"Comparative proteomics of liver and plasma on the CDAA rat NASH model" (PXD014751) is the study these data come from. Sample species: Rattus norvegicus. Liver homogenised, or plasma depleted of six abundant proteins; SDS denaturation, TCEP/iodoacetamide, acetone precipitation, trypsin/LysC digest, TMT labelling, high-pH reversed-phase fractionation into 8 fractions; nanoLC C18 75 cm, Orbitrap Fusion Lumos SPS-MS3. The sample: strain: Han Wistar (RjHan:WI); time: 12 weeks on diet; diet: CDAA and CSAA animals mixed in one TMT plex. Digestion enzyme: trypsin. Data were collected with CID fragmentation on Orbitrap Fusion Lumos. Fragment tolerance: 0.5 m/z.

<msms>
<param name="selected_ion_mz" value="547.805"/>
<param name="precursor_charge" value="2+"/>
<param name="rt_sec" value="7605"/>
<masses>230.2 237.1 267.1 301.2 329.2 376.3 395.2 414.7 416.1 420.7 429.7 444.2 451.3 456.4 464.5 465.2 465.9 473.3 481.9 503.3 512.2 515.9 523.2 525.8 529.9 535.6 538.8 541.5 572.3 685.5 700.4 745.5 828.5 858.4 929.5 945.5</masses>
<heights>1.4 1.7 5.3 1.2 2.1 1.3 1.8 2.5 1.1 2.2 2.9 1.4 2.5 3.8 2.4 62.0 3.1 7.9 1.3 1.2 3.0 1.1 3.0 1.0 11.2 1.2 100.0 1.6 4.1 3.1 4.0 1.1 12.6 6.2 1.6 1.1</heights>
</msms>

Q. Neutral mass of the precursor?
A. 1093.595 Da, obtained as 2 × (m/z − 1.00728).

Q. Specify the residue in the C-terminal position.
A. F = phenylalanine.

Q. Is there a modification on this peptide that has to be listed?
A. Yes; a TMT 6/10/11-plex tag on the N-terminus.

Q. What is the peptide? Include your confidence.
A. (+229.16)-TLQQQTF (prob. 99%)

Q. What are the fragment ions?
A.
| m/z | ion |
|---|---|
| 267.1 | y2 +TF |
| 395.2 | y3 +Q |
| 523.2 | y4 +Q |
| 572.3 | b3 +(+229.16)-TLQ |
| 700.4 | b4 +Q |
| 828.5 | b5 +Q |
| 929.5 | b6 +T |
| 538.8 | parent-H2O++ |

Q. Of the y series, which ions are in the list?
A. y2, y3 and y4.

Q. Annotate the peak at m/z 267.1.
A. m/z 267.1 = y2; the last 2 residues (TF), charge 1+.

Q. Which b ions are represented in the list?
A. b3, b4, b5 and b6.

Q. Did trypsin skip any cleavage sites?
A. The peptide contains none.